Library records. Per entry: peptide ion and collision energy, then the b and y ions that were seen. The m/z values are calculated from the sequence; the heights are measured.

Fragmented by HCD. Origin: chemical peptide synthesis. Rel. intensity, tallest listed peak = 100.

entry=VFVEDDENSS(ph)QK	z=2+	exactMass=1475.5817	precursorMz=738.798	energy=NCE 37
#ProductMz | relative abundance | Annotation
147.113 | 9 | y1
247.144 | 100 | b2
275.171 | 7 | y2
346.213 | 7 | b3
442.170 | 4 | y3
643.245 | 4 | y5
887.314 | 12 | y7
1002.341 | 7 | y8
1230.452 | 6 | y10

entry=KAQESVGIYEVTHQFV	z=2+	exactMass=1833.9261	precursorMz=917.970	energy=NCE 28
#ProductMz | relative abundance | Annotation
118.086 | 3 | y1
200.139 | 3 | b2
328.198 | 4 | b3
393.213 | 9 | y3
457.241 | 10 | b4
530.272 | 18 | y4
544.273 | 5 | b5
553.280 | 2 | b10^2
631.320 | 18 | y5
643.341 | 18 | b6
700.362 | 4 | b7
721.867 | 16 | b13^2
730.388 | 43 | y6
785.897 | 100 | b14^2
813.446 | 21 | b8
818.404 | 5 | y14^2
859.431 | 71 | y7
976.510 | 6 | b9
1022.494 | 16 | y8
1105.552 | 5 | b10
1135.578 | 4 | y9
1192.600 | 17 | y10
1204.621 | 11 | b11
1291.668 | 4 | y11
1305.668 | 8 | b12
1378.700 | 6 | y12
1442.727 | 5 | b13

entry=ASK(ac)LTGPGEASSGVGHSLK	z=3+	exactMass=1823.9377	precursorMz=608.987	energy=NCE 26
#ProductMz | relative abundance | Annotation
147.113 | 3 | y1
159.076 | 3 | b2
329.182 | 20 | b3
347.229 | 3 | y3
349.203 | 3 | y7^2
392.719 | 3 | y8^2
436.235 | 6 | y9^2
471.754 | 5 | y10^2
477.748 | 2 | b10^2
521.264 | 1 | b11^2
541.309 | 7 | y5
543.314 | 6 | b5
600.335 | 5 | b6
613.312 | 32 | y13^2
640.378 | 2 | y6
641.823 | 55 | y14^2
642.825 | 2 | b14^2
692.347 | 100 | y15^2
697.388 | 9 | b7
748.889 | 64 | y16^2
784.431 | 12 | y8
833.942 | 13 | y17^2
871.463 | 16 | y9
877.458 | 1 | y18^2
883.452 | 4 | b9
942.500 | 12 | y10
1128.553 | 3 | b12

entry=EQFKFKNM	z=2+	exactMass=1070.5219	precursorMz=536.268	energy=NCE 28
#ProductMz | relative abundance | Annotation
150.058 | 25 | y1
258.108 | 55 | b2
264.101 | 51 | y2
334.183 | 3 | y5^2
392.196 | 36 | y3
404.721 | 5 | b6^2
405.177 | 7 | b3
407.718 | 17 | y6^2
461.743 | 59 | b7^2
471.747 | 19 | y7^2
533.272 | 4 | b4
539.265 | 50 | y4
667.360 | 54 | y5
680.340 | 20 | b5
808.435 | 26 | b6
814.428 | 100 | y6
922.478 | 16 | b7

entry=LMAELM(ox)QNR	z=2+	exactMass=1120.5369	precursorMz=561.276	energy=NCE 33
#ProductMz | relative abundance | Annotation
175.119 | 8 | y1
245.132 | 50 | b2
282.632 | 2 | y4^2
289.162 | 7 | y2
316.169 | 14 | b3
339.174 | 9 | y5^2
403.695 | 1 | y6^2
417.220 | 20 | y3
439.213 | 5 | y7^2
445.212 | 6 | b4
504.734 | 4 | y8^2
564.256 | 29 | y4
677.340 | 37 | y5
806.383 | 31 | y6
877.420 | 100 | y7
1008.460 | 15 | y8

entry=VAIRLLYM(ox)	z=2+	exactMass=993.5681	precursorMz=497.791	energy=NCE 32
#ProductMz | relative abundance | Annotation
166.053 | 100 | y1
171.113 | 22 | b2
284.197 | 1 | b3
329.117 | 54 | y2
440.298 | 20 | b4
442.201 | 1 | y3
553.382 | 20 | b5
666.466 | 70 | b6
711.386 | 16 | y5
824.470 | 53 | y6
829.529 | 52 | b7
895.507 | 51 | y7

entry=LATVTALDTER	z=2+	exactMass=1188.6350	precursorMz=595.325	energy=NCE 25
#ProductMz | relative abundance | Annotation
175.119 | 2 | y1
185.128 | 20 | b2
286.176 | 18 | b3
385.245 | 5 | b4
403.206 | 4 | y7^2
405.209 | 5 | y3
452.740 | 2 | y8^2
486.292 | 4 | b5
503.264 | 9 | y9^2
520.236 | 15 | y4
557.329 | 3 | b6
633.320 | 26 | y5
704.357 | 35 | y6
805.405 | 100 | y7
904.473 | 24 | y8
1005.521 | 37 | y9
1076.558 | 8 | y10

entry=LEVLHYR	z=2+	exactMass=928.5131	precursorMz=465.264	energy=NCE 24
#ProductMz | relative abundance | Annotation
175.119 | 9 | y1
243.134 | 100 | b2
294.666 | 7 | y4^2
338.182 | 18 | y2
342.202 | 32 | b3
344.200 | 65 | y5^2
408.722 | 35 | y6^2
455.286 | 3 | b4
475.241 | 53 | y3
588.325 | 54 | y4
592.345 | 5 | b5
687.394 | 75 | y5
755.409 | 2 | b6
816.436 | 22 | y6